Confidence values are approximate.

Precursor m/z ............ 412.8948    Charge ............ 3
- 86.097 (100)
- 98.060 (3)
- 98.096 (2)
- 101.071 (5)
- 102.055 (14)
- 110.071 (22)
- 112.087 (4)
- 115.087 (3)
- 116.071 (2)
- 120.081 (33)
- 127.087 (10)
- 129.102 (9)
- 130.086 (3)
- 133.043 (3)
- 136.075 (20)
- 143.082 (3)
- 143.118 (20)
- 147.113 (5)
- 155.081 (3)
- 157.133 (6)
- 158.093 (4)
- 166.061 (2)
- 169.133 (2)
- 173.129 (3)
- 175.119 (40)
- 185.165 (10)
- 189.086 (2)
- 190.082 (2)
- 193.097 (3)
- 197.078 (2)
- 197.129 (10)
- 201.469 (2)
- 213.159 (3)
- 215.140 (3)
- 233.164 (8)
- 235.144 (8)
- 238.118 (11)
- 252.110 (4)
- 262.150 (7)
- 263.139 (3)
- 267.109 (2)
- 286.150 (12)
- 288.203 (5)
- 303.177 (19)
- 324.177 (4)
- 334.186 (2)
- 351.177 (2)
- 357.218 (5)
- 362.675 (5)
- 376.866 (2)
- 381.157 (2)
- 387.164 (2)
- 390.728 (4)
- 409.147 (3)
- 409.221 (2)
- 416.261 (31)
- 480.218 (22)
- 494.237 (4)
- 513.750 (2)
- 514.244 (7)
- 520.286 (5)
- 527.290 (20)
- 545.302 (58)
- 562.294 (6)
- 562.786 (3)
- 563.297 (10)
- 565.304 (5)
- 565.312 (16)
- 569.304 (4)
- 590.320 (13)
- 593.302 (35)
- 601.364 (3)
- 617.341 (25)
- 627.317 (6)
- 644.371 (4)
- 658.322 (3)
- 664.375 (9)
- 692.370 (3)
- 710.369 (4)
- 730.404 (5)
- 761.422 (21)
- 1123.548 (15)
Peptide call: VNHELVEIQR
How sure: 0.99
Other possibilities: none close
Chemical formula: C53H89N17O17
Backbone bonds with an ion: 8 of 9
Measured neutral mass: 1235.663 Da
Order taken from the database: N2-H3
Annotated peaks:
86.097	imm(L/I)
101.071	imm(Q)
102.055	imm(E)
110.071	imm(H)
112.087	imm(R-NH3)
158.093	y1-NH3
175.119	y1
185.165	LV-CO internal
213.159	LV internal
252.110	NH internal
267.109	HE internal
286.150	y2-NH3
303.177	y2
351.177	b3
416.261	y3
480.218	b4
494.237	NHEL internal
527.290	y4-H2O
545.302	y4
565.304	a5
569.304	y9++
593.302	b5
644.371	y5
664.375	a6
692.370	b6

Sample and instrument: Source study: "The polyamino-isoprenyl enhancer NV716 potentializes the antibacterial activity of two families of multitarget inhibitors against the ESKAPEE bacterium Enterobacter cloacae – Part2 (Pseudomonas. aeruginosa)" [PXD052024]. The analysed material came from Pseudomonas aeruginosa BWHPSA046. Sample details: strain: PAO1; material: total cell lysate; extract: streptavidin enrichment of desthiobiotin-clicked proteins. Digestion enzyme: trypsin. Acquisition instrument: Q Exactive Plus. Fragment m/z values are singly charged equivalents where a charge could be assigned, and as recorded otherwise.